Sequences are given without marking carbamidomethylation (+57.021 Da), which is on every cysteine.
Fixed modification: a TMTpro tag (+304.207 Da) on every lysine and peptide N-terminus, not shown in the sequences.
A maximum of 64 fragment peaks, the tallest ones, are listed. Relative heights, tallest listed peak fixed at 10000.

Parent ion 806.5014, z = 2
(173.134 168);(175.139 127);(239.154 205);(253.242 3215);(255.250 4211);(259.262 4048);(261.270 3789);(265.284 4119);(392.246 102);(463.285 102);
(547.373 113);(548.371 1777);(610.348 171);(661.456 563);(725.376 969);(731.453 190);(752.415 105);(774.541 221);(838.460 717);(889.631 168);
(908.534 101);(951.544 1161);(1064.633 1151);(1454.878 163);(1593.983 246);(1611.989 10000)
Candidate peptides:
* SAFDLLLPK [99%]
Mods: only the fixed ones
Bond coverage: 7 of 8
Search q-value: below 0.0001
Residues whose order the peaks leave open: P8-K9
Matched peaks:
mz,ion
392.246,b1
463.285,b2
548.371,y2
610.348,b3
661.456,y3
725.376,b4
774.541,y4
838.460,b5
951.544,b6
1064.633,b7
1611.989,p

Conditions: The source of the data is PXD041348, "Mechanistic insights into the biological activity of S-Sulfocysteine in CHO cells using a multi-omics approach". organism=Cricetulus griseus. Sample details: run type: fraction series; strain: CHO-K1 GS; material: cells; extract: tryptic peptides, high pH reversed-phase fraction; fraction: fraction 4. The enzyme used for digestion was trypsin. The data come from timsTOF Pro.